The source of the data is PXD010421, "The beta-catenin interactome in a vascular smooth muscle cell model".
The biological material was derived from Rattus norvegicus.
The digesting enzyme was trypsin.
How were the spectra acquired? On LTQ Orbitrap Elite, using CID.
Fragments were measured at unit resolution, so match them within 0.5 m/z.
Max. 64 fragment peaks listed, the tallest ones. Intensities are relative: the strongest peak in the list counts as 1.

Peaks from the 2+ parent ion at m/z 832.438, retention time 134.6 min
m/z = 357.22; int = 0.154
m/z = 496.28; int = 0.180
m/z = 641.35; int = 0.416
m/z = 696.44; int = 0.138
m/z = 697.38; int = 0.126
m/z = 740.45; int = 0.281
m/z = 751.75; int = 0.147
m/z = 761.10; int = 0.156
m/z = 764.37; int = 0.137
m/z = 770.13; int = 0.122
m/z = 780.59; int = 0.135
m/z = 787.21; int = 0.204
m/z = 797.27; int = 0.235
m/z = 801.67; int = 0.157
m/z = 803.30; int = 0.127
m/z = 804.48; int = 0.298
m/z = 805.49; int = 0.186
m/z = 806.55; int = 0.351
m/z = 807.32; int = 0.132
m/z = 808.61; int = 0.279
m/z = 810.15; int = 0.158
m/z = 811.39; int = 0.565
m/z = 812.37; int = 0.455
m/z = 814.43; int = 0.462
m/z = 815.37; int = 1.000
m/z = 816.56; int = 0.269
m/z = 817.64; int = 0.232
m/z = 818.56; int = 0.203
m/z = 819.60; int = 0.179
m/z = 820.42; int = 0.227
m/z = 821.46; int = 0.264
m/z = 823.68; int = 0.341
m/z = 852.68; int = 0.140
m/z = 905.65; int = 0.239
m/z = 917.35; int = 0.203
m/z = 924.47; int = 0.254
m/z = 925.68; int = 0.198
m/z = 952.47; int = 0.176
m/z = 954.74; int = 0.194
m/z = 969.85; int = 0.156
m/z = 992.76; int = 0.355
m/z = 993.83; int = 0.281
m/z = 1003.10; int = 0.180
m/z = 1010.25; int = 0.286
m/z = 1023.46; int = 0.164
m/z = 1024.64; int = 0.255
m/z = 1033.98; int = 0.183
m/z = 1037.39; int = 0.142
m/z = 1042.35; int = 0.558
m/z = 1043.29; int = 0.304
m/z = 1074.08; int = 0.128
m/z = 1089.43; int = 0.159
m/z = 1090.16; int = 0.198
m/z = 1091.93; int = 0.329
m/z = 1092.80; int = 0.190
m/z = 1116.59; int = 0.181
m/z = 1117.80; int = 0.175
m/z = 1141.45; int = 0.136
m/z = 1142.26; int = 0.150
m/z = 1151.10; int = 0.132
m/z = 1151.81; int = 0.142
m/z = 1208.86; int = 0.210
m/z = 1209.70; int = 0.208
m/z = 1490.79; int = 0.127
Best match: (cam)-DALVNAVIDSLSAYR (0.70) / anything else (0.30)
Fragment annotation: b3 at 357.22; y4 at 496.28; b6 at 641.35; y6 at 696.44; b7 at 740.45; y7 at 811.39; precursor-H2O^2+ at 823.68; y8 at 924.47; y9 at 1023.46